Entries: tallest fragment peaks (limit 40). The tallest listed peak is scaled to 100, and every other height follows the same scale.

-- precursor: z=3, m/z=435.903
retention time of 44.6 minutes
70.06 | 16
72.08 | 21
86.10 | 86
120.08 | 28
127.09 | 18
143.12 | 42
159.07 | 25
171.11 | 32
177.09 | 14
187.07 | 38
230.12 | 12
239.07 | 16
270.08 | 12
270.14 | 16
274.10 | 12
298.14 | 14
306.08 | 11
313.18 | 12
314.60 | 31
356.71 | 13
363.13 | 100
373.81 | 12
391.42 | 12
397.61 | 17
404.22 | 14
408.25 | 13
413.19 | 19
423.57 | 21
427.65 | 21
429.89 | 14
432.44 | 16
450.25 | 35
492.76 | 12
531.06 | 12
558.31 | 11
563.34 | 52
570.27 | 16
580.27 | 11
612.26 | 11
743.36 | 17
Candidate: AVDAESGLLTTTK (confidence 90%)
Chemical formula: C55H96N14O22; Calculated mass: 1304.6824 Da; Matched intensity: 33%; Bonds covered: 3 of 12; From protein: PGF-CTERM sorting domain-containing protein (HFX_2555, I3R7M6); Neutral mass: 1304.687 Da; Residues whose order the peaks leave open: A1-V2, D3-L8, T10-K13
Marked peaks:
70.06 | 16 none
72.08 | 21 Imm-V
86.10 | 86 Imm-L/I
120.08 | 28 none
127.09 | 18 none
143.12 | 42 a2
159.07 | 25 none
171.11 | 32 b2
177.09 | 14 none
187.07 | 38 none
230.12 | 12 none
239.07 | 16 none
270.08 | 12 none
270.14 | 16 none
274.10 | 12 none
298.14 | 14 none
306.08 | 11 none
313.18 | 12 none
314.60 | 31 none
356.71 | 13 none
363.13 | 100 none
373.81 | 12 none
391.42 | 12 none
397.61 | 17 none
404.22 | 14 none
408.25 | 13 none
413.19 | 19 none
423.57 | 21 none
427.65 | 21 none
429.89 | 14 none
432.44 | 16 none
450.25 | 35 y4
492.76 | 12 none
531.06 | 12 none
558.31 | 11 none
563.34 | 52 y5
570.27 | 16 none
580.27 | 11 none
612.26 | 11 b7-H2O
743.36 | 17 b8

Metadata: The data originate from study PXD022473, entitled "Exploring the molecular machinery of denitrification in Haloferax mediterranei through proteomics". The sample was taken from Haloferax mediterranei ATCC 33500. Recorded for this sample: strain: R-4 (ATCC 33500); material: membrane fraction (detergent micelles); genotype: wild type; treatment: anaerobic with 50 mM nitrate (denitrifying); time: 6 days anaerobic incubation; medium: 20% salt water with 0.5% yeast extract; extract: Triton X-100 solubilised membrane proteins; method: reversed-phase peptide LC, positive ESI QTOF, Auto MS/MS. Digest: trypsin. Dissociation method: CID.